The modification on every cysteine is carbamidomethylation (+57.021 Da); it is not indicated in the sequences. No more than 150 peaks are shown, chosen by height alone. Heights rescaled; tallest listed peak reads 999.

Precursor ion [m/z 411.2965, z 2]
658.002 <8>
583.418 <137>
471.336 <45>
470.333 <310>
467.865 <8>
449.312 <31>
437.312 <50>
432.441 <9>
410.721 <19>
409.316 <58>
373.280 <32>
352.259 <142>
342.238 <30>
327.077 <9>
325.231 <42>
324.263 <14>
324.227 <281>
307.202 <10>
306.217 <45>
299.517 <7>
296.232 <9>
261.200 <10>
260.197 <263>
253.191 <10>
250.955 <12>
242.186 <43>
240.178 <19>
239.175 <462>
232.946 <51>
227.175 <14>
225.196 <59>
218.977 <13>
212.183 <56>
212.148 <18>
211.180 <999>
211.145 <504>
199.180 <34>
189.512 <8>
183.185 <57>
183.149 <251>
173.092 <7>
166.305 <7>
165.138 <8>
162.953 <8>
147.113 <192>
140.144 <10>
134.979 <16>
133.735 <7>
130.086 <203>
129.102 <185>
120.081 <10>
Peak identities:
147.11,y1 +K
260.20,y2 +L
373.28,y3 +L
470.33,y4 +P
583.42,y5 +I
239.18,b2 +(+26)-VI
352.26,b3 +I
449.31,b4 +P
129.10,y1-H2O
130.09,y1-NH3
242.19,y2-H2O
211.18,a2
324.26,a3
183.15,int IP-CO
199.18,int II-CO
211.15,int IP
227.18,int II
324.23,int IIP
437.31,int IIPL
212.15,int IP isotope
212.18,a2 isotope
240.18,b2 isotope
261.20,y2 isotope
325.23,int IIP isotope
471.34,y4 isotope
Best hit: (+26)-VIIPLLK - highly likely, 85%
PTMs: an acetaldehyde adduct on the N-terminus; Explained intensity: 90%; Bonds covered: 5 of 6; Protein: Adenylosuccinate lyase, putative (TDE_1499, Q73MK9); Residues: 142-148; Stretches of unproven order: V1-I2

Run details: The sample was sourced from Treponema denticola ATCC 35405. Experimental condition: strain: ATCC 35405. Digestion protease: trypsin. Acquisition was done on Q Exactive.